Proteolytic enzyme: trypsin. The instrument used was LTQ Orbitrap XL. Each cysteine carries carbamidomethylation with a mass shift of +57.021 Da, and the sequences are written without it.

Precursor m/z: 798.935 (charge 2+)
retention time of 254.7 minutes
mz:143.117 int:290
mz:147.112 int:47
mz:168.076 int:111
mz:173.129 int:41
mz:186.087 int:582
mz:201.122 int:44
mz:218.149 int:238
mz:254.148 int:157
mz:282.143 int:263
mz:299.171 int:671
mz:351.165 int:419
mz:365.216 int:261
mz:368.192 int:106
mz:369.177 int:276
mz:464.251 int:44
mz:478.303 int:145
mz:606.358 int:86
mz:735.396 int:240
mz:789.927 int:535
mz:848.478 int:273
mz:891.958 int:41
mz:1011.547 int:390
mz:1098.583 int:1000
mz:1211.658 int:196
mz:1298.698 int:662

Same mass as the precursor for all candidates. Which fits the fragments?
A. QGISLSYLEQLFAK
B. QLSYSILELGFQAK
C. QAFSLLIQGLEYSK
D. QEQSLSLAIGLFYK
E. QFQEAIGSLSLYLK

Best fit: A
Series b and y, matched ions: 13 for A, 2 for B, 1 for C, 2 for D and 1 for E.

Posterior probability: 0.99
Peaks accounted for:
m/z 1098.583: y9
m/z 299.171: b3
m/z 1298.698: y11
m/z 186.087: b2
m/z 789.927: prec-H2O^2
m/z 1011.547: y8
m/z 369.177: b4-NH3
m/z 848.478: y7
m/z 282.143: b3-NH3
m/z 365.216: y3
m/z 735.396: y6
m/z 218.149: y2
m/z 1211.658: y10
m/z 478.303: y4
m/z 168.076: b2-H2O
m/z 368.192: b4-H2O
m/z 606.358: y5
m/z 147.112: y1
m/z 201.122: y2-NH3